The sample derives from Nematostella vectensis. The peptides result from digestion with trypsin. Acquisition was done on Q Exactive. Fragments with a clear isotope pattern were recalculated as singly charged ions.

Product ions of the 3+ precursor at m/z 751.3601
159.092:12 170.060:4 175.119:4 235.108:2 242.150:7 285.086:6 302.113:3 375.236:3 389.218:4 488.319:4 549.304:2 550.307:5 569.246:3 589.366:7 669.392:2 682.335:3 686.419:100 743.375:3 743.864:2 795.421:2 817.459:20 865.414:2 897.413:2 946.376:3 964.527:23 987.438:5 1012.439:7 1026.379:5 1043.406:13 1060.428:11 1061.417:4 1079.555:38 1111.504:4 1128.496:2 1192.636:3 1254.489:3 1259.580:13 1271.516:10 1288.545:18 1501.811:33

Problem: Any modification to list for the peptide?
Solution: No, none.

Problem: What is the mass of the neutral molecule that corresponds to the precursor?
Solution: 2251.058 Da, calculated as (m/z − 1.00728) × 3.

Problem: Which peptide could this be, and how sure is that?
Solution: WDDTKGDQNIDFMPTILSR (prob. 0.99)

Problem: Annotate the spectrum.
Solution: 175.119 (y1); 375.236 (y3); 488.319 (y4); 589.366 (y5); 686.419 (y6); 817.459 (y7); 964.527 (y8); 1079.555 (y9); 1192.636 (y10); 302.113 (b2); 1060.428 (b9); 1288.545 (b11); 669.392 (y6-NH3); 1043.406 (b9-NH3); 1271.516 (b11-NH3); 159.092 (imm(W))

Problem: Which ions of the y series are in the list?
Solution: y1, y3, y4, y5, y6, y7, y8, y9 and y10.

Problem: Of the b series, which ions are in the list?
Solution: b2, b9 and b11.

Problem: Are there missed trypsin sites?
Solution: Uncut after K5; total 1.

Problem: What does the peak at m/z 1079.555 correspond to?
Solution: You are looking at y9 at m/z 1079.555, which corresponds to the last 9 residues (DFMPTILSR), charge 1+.